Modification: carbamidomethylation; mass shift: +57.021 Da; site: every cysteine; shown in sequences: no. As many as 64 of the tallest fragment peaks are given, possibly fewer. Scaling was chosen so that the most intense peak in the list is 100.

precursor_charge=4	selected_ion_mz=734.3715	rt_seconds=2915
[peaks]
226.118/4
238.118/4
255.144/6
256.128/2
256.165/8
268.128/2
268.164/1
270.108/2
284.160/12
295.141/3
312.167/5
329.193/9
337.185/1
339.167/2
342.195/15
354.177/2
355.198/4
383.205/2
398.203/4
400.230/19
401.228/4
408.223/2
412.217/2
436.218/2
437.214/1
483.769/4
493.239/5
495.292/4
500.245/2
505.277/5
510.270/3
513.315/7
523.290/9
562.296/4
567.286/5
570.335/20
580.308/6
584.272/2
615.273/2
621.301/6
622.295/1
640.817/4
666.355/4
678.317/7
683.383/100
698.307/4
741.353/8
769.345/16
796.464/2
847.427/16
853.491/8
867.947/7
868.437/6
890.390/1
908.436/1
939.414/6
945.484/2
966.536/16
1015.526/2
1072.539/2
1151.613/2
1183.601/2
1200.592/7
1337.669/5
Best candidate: GPTGPIGPP[+15.9949]GPAGQPGDKGEGGAP[+15.9949]GLP[+15.9949]GIAGPR
Est. probability: 0.70
Ions assigned: 329.193 y3 +GPR, 400.230 y4 +A, 513.315 y5 +I, 570.335 y6 +G, 683.383 y7 +P[+15.9949], 342.195 y7++, 796.464 y8 +L, 853.491 y9 +G, 966.536 y10 +P[+15.9949], 483.769 y10++, 1151.613 y13 +GGA, 1337.669 y15 +GE, 867.947 y19++, 256.128 b3 +GPT, 523.290 b6 +GPI, 580.308 b7 +G, 847.427 b10 +PP[+15.9949]G, 1015.526 b12 +PA, 1072.539 b13 +G, 1200.592 b14 +Q, 255.144 y2-NH3, 312.167 y3-NH3, 383.205 y4-NH3, 666.355 y7-NH3, 238.118 b3-H2O, 295.141 b4-H2O, 505.277 b6-H2O, 562.296 b7-H2O, 495.292 a6, 226.118 internal QP, 268.128 internal GPP[+15.9949], 268.164 internal GPI, 270.108 internal PGD, 284.160 internal P[+15.9949]GL, 339.167 internal P[+15.9949]GPA, 354.177 internal PAGQ, 355.198 internal AP[+15.9949]GL, 398.203 internal PGDK, 412.217 internal P[+15.9949]GIAG, 436.218 internal PP[+15.9949]GPA, 493.239 internal PP[+15.9949]GPAG

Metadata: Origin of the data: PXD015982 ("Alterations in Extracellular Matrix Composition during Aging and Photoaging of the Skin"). The specimen is from Homo sapiens. Recorded for this sample: material: skin, forearm (sun-exposed); extract: insoluble ECM fraction (CNBr digest). Digestion: trypsin. Note that the instrument was LTQ Orbitrap Velos.